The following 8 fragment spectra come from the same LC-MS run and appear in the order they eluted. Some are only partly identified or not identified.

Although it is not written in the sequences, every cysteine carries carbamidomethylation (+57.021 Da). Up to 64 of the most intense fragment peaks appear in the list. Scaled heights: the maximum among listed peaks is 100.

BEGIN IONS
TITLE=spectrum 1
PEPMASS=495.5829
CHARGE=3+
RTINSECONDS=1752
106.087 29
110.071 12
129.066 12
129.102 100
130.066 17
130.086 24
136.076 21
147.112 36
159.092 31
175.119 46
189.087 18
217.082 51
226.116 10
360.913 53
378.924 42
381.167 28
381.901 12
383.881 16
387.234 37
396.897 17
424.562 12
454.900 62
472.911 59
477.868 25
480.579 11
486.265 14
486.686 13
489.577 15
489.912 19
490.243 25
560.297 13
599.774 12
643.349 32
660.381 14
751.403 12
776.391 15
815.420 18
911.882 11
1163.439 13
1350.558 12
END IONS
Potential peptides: no confident match

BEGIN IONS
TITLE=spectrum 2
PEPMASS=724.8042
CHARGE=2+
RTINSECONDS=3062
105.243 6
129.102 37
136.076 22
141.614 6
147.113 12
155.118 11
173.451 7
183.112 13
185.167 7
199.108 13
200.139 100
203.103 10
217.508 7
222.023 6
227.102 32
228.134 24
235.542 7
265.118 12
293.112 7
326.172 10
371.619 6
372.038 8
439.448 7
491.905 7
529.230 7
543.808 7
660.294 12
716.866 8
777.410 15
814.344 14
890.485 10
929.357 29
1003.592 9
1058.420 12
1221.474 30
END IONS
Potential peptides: unknown

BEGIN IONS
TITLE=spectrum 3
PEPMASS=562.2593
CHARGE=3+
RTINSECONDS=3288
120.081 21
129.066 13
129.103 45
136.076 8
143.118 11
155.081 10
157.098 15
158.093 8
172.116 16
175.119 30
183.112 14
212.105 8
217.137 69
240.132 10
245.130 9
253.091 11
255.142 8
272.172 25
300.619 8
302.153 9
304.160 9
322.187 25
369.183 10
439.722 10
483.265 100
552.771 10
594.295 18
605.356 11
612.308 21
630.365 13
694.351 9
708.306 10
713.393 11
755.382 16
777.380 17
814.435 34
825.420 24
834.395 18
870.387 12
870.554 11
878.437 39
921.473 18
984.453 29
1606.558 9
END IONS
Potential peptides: unidentified

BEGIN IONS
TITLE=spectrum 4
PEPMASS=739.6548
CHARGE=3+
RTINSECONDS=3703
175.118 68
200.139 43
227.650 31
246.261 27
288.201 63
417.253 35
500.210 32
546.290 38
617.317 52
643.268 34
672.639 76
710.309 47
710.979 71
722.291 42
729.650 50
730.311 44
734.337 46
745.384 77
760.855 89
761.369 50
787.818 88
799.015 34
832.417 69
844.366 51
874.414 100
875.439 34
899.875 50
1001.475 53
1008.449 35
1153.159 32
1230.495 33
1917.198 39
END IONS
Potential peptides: unassigned

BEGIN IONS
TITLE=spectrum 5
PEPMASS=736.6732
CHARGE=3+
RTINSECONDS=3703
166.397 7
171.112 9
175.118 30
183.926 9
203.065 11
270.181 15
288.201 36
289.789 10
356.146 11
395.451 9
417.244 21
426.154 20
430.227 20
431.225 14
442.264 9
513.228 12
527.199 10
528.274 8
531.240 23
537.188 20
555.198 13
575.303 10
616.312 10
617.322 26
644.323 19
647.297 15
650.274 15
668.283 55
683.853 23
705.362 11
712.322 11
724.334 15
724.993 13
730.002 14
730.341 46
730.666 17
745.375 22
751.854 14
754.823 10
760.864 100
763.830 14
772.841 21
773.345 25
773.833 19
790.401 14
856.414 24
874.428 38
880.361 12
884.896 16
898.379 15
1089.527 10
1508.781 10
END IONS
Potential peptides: no peptide assigned

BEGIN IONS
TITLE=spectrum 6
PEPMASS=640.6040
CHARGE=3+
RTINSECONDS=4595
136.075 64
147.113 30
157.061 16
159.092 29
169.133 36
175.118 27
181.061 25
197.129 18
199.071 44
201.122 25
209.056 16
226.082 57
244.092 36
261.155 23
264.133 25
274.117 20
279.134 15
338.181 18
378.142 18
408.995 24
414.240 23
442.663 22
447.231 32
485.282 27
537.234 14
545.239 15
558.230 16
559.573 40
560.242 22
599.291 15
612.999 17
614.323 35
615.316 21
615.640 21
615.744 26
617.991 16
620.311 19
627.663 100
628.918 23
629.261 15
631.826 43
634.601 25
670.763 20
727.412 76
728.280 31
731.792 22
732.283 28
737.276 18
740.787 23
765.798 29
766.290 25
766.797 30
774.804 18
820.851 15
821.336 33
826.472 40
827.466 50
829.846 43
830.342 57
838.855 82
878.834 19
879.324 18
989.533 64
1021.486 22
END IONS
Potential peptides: none found

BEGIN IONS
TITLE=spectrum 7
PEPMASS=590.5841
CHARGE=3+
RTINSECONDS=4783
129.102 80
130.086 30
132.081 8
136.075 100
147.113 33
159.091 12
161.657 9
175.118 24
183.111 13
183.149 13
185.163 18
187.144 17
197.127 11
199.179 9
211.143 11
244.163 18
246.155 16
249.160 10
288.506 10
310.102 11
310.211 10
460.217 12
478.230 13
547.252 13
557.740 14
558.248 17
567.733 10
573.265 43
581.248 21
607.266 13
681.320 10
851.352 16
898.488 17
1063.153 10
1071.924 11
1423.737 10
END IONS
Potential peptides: no confident match

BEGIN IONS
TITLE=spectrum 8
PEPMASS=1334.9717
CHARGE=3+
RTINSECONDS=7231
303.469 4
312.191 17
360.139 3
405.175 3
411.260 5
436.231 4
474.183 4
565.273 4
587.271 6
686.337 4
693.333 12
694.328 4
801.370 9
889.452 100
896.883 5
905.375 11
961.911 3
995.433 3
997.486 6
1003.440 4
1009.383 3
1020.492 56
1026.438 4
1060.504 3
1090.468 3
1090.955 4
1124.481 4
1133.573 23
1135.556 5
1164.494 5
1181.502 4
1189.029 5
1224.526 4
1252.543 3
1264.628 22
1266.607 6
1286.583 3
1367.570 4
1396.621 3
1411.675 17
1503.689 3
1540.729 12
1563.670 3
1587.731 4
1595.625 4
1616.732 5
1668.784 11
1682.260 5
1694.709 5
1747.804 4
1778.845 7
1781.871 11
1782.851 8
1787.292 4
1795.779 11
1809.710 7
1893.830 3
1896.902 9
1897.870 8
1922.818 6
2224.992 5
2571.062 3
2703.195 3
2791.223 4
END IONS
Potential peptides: no reliable match

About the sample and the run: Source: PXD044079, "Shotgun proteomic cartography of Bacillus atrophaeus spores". The specimen is from Bacillus atrophaeus ATCC 9372. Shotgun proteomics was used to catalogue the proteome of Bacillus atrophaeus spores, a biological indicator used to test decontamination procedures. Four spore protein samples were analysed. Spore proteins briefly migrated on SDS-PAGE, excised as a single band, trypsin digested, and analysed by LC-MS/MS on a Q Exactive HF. Sample details: strain: ATCC 9372; material: spores; extract: SDS-PAGE single band, trypsin digest. The digestion used trypsin. Acquisition instrument: Q Exactive HF.